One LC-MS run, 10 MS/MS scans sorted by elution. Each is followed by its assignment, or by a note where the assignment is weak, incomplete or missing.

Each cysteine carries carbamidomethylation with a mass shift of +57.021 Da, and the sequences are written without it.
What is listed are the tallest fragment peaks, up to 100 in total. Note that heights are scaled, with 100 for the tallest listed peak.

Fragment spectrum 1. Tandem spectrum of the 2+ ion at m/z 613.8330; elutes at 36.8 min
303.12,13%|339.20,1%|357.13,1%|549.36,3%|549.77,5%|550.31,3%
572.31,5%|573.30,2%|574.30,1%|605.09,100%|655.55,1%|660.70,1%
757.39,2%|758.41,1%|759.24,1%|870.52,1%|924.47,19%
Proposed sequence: ENILGKPGDGAR [90%]
Annotation:
* 303.12 = y3
* 572.31 = y6
* 549.77 = y11 2+
* 357.13 = b3
* 924.47 = b9
* 339.20 = b3-H2O
* 605.09 = prec-H2O 2+
* 573.30 = y6 13C

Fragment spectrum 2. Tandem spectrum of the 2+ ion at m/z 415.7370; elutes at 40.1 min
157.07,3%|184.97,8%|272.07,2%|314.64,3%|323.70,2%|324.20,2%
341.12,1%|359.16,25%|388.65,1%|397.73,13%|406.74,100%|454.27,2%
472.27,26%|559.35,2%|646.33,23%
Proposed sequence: ALSSLPSR [85%] or none of these [15%]
Annotation:
* 559.35 = y5
* 646.33 = y6
* 184.97 = b2
* 272.07 = b3
* 314.64 = y6-H2O 2+
* 359.16 = y3 or b4
* 472.27 = y4 or b5
* 406.74 = prec-H2O 2+

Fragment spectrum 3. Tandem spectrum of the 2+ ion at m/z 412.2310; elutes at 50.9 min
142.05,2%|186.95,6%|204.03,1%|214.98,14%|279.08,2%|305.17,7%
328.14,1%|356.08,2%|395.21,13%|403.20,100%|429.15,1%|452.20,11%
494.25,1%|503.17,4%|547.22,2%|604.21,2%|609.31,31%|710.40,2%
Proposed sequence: LTDVFTK [80%] or none of these [20%]
Annotation:
* 395.21 = y3
* 609.31 = y5
* 305.17 = y5 2+
* 710.40 = y6
* 214.98 = b2
* 403.20 = prec-H2O 2+

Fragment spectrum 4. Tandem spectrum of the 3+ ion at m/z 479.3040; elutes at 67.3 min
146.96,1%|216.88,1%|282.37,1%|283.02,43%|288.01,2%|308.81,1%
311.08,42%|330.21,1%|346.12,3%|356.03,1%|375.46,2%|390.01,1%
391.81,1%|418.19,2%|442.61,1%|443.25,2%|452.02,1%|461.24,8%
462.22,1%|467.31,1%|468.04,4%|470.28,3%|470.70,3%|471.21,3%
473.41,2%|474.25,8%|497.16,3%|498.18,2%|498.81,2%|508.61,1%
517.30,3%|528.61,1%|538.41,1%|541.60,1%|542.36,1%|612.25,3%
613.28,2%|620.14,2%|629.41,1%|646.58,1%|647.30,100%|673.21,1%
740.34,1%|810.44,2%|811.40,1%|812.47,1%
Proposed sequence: unassigned

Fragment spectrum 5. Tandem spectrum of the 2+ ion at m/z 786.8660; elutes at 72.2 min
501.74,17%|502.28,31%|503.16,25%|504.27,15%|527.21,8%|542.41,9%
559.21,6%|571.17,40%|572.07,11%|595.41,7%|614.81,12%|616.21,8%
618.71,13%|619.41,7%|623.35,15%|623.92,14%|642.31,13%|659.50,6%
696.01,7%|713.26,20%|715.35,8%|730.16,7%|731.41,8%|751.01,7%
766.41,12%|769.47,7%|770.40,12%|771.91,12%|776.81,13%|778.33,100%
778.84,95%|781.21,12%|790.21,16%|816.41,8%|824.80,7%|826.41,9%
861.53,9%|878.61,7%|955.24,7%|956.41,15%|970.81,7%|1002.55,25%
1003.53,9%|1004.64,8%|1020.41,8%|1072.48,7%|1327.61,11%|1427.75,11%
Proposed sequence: (pyro)-QSEQDAALEDSLRK [95%]
Annotation:
* 1002.55 = y9
* 502.28 = y9 2+
* 559.21 = y10 2+
* 623.35 = y11 2+
* 731.41 = y13 2+
* 571.17 = b5
* 642.31 = b6
* 713.26 = b7
* 826.41 = b8
* 955.24 = b9
* 778.33 = prec-H2O 2+
* 778.84 = prec-NH3 2+
* 572.07 = b5 13C
* 1003.53 = y9 13C

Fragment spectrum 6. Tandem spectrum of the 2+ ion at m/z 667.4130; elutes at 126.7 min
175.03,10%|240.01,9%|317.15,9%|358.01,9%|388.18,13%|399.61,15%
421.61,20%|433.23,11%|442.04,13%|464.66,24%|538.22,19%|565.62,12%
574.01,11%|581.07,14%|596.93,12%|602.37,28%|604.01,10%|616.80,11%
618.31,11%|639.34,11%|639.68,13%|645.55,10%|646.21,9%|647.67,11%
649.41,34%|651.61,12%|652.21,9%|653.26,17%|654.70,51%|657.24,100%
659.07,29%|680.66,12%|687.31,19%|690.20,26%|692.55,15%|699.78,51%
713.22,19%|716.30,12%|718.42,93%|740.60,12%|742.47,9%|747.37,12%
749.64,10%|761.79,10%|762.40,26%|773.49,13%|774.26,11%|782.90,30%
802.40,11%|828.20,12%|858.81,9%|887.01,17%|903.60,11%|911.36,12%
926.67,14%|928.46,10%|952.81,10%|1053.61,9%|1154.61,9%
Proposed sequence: none found

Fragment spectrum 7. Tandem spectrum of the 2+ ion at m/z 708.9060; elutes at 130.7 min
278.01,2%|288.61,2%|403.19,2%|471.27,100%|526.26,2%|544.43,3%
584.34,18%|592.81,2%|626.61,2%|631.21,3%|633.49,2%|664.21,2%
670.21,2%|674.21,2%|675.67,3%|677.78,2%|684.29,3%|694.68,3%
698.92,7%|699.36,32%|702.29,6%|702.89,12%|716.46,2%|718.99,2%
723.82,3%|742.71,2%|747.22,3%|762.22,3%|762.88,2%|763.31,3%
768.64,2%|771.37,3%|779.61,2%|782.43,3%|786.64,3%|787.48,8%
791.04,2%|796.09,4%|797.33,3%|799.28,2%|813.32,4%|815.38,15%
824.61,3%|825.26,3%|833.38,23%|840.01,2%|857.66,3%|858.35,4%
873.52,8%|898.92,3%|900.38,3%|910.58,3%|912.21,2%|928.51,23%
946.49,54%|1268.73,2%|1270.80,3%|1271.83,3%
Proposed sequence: TVETLSAMIPNLK [95%]
Annotation:
* 471.27 = y4
* 584.34 = y5
* 786.64 = y7
* 873.52 = y8
* 631.21 = b6
* 702.29 = b7
* 833.38 = b8
* 946.49 = b9
* 1270.80 = b12
* 526.26 = b5-H2O
* 684.29 = b7-H2O
* 815.38 = b8-H2O
* 928.51 = b9-H2O

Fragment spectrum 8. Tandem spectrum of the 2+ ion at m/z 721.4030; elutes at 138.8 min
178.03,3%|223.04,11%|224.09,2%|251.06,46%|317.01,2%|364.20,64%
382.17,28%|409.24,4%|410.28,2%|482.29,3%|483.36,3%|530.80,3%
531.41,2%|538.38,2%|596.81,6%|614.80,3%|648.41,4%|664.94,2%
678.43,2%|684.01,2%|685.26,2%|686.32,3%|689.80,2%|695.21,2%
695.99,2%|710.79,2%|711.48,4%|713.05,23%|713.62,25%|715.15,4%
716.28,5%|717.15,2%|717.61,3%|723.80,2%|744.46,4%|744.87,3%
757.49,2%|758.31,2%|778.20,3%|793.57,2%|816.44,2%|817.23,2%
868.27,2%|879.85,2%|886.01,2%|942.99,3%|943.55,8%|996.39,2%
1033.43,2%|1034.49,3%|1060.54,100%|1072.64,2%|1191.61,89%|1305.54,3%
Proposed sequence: not identified

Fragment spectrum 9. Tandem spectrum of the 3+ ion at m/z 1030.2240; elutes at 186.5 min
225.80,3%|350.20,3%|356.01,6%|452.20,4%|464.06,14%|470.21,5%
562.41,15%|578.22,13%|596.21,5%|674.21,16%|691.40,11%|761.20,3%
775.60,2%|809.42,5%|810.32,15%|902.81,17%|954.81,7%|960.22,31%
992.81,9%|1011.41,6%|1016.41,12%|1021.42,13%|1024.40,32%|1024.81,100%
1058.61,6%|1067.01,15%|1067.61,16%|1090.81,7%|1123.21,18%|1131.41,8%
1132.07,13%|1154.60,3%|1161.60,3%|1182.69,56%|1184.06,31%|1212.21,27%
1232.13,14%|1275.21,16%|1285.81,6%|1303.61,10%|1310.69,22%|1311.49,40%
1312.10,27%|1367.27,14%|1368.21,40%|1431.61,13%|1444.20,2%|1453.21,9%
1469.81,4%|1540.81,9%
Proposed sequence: LNQIGTVTETLDAIAMANQAGYTTVISHR [90%]
Annotation:
* 674.21 = y12 2+
* 902.81 = y17 2+
* 960.22 = y18 2+
* 1067.01 = y20 2+
* 1131.41 = y21 2+
* 1310.69 = y25 2+
* 1367.27 = y26 2+
* 1431.61 = y27 2+
* 954.81 = y27 3+
* 356.01 = b3
* 1285.81 = b12
* 1469.81 = b14
* 1540.81 = b15
* 452.20 = b4-NH3
* 809.42 = b8-H2O
* 810.32 = y15 2+ or b8-NH3
* 992.81 = y28 3+ or b19 2+
* 1016.41 = y19 2+ or y9-NH3
* 1024.40 = prec-H2O 3+

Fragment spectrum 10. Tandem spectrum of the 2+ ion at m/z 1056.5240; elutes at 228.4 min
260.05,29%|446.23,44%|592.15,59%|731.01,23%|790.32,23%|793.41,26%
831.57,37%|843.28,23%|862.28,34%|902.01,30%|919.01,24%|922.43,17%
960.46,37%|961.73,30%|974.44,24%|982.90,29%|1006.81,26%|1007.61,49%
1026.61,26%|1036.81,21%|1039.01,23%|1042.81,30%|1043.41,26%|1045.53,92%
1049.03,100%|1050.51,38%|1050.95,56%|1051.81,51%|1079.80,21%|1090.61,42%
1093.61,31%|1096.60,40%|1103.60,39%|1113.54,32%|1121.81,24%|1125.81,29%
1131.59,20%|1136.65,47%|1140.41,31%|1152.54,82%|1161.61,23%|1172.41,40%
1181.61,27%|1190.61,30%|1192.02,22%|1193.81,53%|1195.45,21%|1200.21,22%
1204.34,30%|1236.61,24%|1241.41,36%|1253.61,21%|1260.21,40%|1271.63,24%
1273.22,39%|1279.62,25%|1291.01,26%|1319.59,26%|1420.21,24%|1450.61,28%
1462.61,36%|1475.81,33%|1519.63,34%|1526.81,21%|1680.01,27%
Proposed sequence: TGGFAGEVAAVVMEEAFADLK [60%] or none of these [40%]
Annotation:
* 260.05 = y2
* 446.23 = y4
* 793.41 = y7
* 922.43 = y8
* 1152.54 = y10
* 790.32 = b9
* 960.46 = b11
* 1190.61 = b13
* 1319.59 = b14
* 1519.63 = b16
* 843.28 = b10-H2O

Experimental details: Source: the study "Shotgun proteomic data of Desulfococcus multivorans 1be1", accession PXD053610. This sample is of Desulfococcus multivorans DSM 2059 origin. Conditions of this sample: strain: 1be1 (DSM 2059); material: cells; extract: whole-cell lysate, tryptic digest (soluble proteins, shotgun). Protein cleavage by trypsin. Measured on Bruker Daltonics amaZon series. MS2 resolution: low (0.5 m/z tolerance).